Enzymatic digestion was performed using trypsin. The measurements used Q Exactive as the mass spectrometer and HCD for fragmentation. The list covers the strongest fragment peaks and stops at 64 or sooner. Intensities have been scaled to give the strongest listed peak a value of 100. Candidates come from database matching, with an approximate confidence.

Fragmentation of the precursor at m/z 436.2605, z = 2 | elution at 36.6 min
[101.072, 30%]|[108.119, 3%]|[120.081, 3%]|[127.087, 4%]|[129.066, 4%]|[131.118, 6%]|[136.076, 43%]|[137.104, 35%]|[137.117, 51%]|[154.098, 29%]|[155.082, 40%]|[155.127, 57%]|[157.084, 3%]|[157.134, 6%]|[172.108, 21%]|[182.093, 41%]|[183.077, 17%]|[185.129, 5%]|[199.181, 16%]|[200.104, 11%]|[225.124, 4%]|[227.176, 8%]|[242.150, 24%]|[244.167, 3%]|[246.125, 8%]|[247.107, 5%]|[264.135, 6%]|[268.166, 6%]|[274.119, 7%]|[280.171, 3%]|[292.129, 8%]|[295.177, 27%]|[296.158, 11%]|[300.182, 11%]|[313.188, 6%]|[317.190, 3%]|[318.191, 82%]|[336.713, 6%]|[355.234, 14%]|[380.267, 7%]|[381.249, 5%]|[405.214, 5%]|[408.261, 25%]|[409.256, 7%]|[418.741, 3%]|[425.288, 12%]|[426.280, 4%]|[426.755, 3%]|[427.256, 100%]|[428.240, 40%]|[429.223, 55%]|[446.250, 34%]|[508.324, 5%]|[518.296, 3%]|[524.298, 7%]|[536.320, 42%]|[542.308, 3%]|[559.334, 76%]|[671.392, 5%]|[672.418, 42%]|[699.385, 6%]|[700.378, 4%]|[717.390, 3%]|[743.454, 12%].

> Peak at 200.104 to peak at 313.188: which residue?
Between the peaks lies a gap of 113.084, matching leucine or isoleucine (L/I), for which the residue mass is 113.084.

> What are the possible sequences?
1. QALLQYK[+8.0142] - secure

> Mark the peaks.
- 155.127: y1
- 318.191: y2
- 446.250: y3
- 559.334: y4
- 280.171: y4 2+
- 672.418: y5
- 336.713: y5 2+
- 743.454: y6
- 200.104: b2
- 313.188: b3
- 717.390: b6
- 137.117: y1-H2O
- 300.182: y2-H2O
- 428.240: y3-H2O
- 429.223: y3-NH3
- 542.308: y4-NH3
- 182.093: b2-H2O
- 183.077: b2-NH3
- 295.177: b3-H2O
- 296.158: b3-NH3
- 408.261: b4-H2O
- 536.320: b5-H2O
- 699.385: b6-H2O
- 101.072: a1
- 172.108: a2
- 427.256: parent-H2O 2+
- 157.134: AL-CO internal
- 185.129: AL internal
- 199.181: LL-CO internal
- 227.176: LL internal
- 242.150: LQ internal
- 264.135: QY-CO internal
- 292.129: QY internal
- 355.234: LLQ internal
- 405.214: LQY internal
- 518.296: LLQY internal
- 136.076: immonium Y

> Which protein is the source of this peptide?
Peptidyl-prolyl cis-trans isomerase FKBP4 (FKBP4, Q02790), residues 288 to 294.